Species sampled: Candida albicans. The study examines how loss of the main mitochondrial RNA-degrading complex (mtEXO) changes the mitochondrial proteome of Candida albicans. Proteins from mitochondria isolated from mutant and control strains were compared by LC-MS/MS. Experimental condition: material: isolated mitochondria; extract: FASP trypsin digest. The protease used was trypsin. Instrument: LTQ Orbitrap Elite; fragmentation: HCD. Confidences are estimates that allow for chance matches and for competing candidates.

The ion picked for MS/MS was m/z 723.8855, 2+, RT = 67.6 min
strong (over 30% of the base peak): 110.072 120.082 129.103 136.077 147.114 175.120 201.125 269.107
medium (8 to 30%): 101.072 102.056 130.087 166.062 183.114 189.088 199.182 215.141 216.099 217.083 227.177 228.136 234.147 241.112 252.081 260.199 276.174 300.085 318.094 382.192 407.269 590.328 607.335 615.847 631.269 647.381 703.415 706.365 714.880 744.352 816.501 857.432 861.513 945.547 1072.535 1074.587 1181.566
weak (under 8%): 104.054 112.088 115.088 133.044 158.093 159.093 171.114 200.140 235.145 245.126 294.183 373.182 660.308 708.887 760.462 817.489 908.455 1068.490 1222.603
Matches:
1) SEREEILSQLSR 99%
PTMs: none | Molecular formula: C59H103N19O23 | Theoretical neutral mass: 1445.7474 Da | Precursor error: +6.2 ppm | Bond coverage: 8 of 11 | Protein's organism: Candida albicans | Neutral mass: 1445.756 Da
Identified fragments: 101.072 imm(Q) | 102.056 imm(E) | 112.088 imm(R-NH3) | 158.093 y1-NH3 | 175.120 y1 | 189.088 a2 | 217.083 b2 | 245.126 y2-NH3 | 373.182 b3 | 590.328 y5 | 607.335 y10-NH3++ | 615.847 y10++ | 631.269 b5 | 703.415 y6 | 714.880 precursor-H2O++ | 744.352 b6 | 816.501 y7 | 857.432 b7 | 945.547 y8 | 1072.535 b9 | 1074.587 y9